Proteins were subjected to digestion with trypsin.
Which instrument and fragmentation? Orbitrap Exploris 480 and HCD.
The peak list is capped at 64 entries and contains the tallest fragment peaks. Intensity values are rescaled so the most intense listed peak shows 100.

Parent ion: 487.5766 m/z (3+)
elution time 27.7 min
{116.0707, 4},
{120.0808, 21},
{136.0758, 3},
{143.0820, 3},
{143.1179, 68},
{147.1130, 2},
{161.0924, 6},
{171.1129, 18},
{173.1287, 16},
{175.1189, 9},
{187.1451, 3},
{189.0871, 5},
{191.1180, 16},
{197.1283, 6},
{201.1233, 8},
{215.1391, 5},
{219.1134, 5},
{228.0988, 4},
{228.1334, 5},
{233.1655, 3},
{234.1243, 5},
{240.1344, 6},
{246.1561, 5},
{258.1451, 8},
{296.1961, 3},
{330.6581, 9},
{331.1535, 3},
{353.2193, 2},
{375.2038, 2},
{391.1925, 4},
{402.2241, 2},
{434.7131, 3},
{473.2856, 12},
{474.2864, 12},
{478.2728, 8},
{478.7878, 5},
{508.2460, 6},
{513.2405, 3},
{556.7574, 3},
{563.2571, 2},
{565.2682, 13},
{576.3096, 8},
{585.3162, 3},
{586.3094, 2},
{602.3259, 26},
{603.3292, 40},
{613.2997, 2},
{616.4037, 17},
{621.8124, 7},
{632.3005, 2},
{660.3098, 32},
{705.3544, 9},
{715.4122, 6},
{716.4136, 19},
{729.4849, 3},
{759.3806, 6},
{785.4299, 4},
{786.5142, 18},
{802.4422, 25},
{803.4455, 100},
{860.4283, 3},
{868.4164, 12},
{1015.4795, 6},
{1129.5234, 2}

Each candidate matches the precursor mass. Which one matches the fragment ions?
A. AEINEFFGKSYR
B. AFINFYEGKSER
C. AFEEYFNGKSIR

B (AFINFYEGKSER). Matched ions (b and y): 1 for A, 12 for B and 3 for C.

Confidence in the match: 99%
Interpreted peaks: 175.1189 (y_1); 391.1925 (y_3); 576.3096 (y_5); 705.3544 (y_6); 868.4164 (y_7); 434.7131 (y_7^2+); 1015.4795 (y_8); 508.2460 (y_8^2+); 1129.5234 (y_9); 565.2682 (y_9^2+); 621.8124 (y_10^2+); 219.1134 (b_2); 556.7574 (y_9-17^2+); 613.2997 (y_10-17^2+); 191.1180 (a_2); 120.0808 (F immonium); 136.0758 (Y immonium)
Likely interfering peptide: GISLENIAR, 2+, precursor 486.78. Ions: 171.1129 (b_2); 246.1561 (y_2); 258.1451 (b_3); 473.2856 (y_4); 602.3259 (y_5); 715.4122 (y_6); 802.4422 (y_7)